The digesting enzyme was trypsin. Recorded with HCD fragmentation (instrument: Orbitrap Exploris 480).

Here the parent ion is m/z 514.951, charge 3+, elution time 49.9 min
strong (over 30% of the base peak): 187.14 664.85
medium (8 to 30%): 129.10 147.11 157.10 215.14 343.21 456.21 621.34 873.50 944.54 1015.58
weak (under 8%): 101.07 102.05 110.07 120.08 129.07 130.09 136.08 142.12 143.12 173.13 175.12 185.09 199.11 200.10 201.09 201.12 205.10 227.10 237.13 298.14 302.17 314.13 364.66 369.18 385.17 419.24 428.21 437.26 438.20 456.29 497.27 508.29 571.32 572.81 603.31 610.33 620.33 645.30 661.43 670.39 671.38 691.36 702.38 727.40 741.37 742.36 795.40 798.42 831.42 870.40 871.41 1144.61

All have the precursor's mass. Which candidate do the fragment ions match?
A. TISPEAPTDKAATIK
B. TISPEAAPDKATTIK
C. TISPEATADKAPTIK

B
The counts of b and y ions that match are 10 for A, 13 for B and 10 for C.

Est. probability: 99%
Ion assignments: {"147.11": "y1", "661.43": "y6", "873.50": "y8", "437.26": "y8++", "944.54": "y9", "1015.58": "y10", "508.29": "y10++", "1144.61": "y11", "572.81": "y11++", "621.34": "y12++", "664.85": "y13++", "215.14": "b2", "302.17": "b3", "129.10": "y1-H2O", "130.09": "y1-NH3", "187.14": "a2", "157.10": "internal SP-CO", "173.13": "internal IS-CO", "185.09": "internal SP", "199.11": "internal PE-CO", "201.09": "internal EA", "201.12": "internal IS", "227.10": "internal PE", "298.14": "internal PEA", "314.13": "internal SPE", "369.18": "internal PEAA", "385.17": "internal SPEA", "102.05": "immonium E"}
Likely co-fragmented peptide: GRNPSTGAEVDIPAR, charge 3, m/z 513.93; its peaks: y1 175.12, y3 343.21, y4 456.29, y5 571.32, y6 670.39, b8 741.37, b9 870.40